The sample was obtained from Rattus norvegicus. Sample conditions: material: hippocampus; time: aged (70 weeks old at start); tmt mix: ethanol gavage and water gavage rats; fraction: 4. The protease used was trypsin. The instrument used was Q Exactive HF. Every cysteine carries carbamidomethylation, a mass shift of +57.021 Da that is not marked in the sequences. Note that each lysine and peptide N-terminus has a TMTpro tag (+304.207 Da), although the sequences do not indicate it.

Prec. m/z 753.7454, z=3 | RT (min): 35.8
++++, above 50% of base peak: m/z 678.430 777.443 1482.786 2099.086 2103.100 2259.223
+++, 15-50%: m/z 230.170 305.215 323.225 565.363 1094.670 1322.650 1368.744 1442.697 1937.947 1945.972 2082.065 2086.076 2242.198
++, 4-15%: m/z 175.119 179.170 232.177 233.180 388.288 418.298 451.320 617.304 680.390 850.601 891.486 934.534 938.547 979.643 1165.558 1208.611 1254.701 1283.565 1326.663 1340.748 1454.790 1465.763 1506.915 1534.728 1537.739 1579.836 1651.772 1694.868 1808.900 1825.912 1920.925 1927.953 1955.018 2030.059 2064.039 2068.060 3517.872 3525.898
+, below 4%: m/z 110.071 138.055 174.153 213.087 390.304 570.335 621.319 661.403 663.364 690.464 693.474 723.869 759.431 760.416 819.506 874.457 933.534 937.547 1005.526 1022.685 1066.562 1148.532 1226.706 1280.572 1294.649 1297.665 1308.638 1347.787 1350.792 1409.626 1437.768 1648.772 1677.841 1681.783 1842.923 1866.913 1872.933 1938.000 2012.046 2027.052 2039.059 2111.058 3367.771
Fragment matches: 451.320 is y1 +K | 565.363 is y2 +N | 680.390 is y3 +D | 777.443 is y4 +P | 891.486 is y5 +N | 1005.526 is y6 +N | 1165.558 is y7 +C | 1409.626 is y9 +ED | 418.298 is b1 +L | 850.601 is b2 +K | 979.643 is b3 +E | 1094.670 is b4 +D | 1254.701 is b5 +C | 1368.744 is b6 +N | 1482.786 is b7 +N | 1579.836 is b8 +P | 1694.868 is b9 +D | 1808.900 is b10 +N | 663.364 is y3-17 | 759.431 is y4-18 | 760.416 is y4-17 | 874.457 is y5-17 | 1148.532 is y7-17 | 1465.763 is b7-17 | 1677.841 is b9-17 | 390.304 is a1 | 1226.706 is a5 | 1340.748 is a6 | 1454.790 is a7 | 2259.223 is p | 305.215 is tag ion
Potential peptides:
1. LKEDCNNPDNK (prob. 99%)
Precursor mass error: -0.1 ppm
Bond coverage: 10 of 10
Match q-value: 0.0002
Source protein: SH3 domain-binding protein 4 (Sh3bp4, Q9JJS5)
Observed mass: 2258.214 Da
Residues whose order the peaks leave open: none